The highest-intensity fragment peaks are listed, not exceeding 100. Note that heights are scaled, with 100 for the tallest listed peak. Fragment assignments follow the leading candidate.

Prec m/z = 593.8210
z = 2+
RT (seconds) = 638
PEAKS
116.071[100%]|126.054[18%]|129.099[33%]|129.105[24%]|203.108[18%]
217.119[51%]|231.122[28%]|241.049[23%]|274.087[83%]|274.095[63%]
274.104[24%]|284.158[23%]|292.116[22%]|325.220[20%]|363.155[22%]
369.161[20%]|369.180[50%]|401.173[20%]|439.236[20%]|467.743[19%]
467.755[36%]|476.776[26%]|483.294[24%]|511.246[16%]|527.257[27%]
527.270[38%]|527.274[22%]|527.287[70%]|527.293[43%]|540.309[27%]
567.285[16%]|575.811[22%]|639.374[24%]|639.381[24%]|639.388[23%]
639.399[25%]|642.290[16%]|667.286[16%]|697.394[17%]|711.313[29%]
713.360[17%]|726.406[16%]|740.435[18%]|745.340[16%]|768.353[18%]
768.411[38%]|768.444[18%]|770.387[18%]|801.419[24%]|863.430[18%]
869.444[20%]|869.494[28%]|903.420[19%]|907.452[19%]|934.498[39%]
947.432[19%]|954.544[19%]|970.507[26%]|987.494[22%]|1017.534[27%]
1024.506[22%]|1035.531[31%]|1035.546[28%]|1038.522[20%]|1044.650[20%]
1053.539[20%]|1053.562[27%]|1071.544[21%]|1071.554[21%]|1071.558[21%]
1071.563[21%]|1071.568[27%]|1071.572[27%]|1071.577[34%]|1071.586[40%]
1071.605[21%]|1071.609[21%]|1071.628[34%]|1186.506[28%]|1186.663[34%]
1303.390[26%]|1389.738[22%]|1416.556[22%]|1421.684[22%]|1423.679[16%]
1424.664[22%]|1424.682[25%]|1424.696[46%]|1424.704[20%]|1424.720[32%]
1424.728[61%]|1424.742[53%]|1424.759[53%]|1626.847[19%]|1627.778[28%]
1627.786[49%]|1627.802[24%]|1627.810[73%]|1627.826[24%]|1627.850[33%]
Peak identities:
- y1+, 116.071
- y2+, 217.119
- b3+, 284.158
- b10-H2O++, 476.776
- b5+, 483.294
- b11-H2O++, 527.287
- b6+, 540.309
- b7+, 639.381
- a8+, 740.435
- b8+, 768.411
- b9+, 869.494
- b10+, 970.507
- b11-H2O+, 1053.562
- b11+, 1071.568
Rank 1: SPVKAGVETTTP
Est. probability: 99%
Elemental formula: C51H87N13O19
Calculated mass: 1185.6241 Da
Precursor error: +2.8 ppm
Cleavages seen: 8 of 11
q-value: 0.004
Stretches of unproven order: S1-V3, K4-A5

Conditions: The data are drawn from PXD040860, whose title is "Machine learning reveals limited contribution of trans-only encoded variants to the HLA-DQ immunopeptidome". Sample source (organism): Homo sapiens. Sample conditions: run type: fraction series; strain: IHW09031; material: HLA-homozygous B lymphoblastoid cells; medium: RPMI with 15% fetal bovine serum and sodium pyruvate; extract: HLA-DQ-bound peptides (SPVL3 antibody affinity eluate); fraction: RP-HPLC fraction 15. Digestion: none; peptides measured without protease treatment. MS instrument: TripleTOF 5600.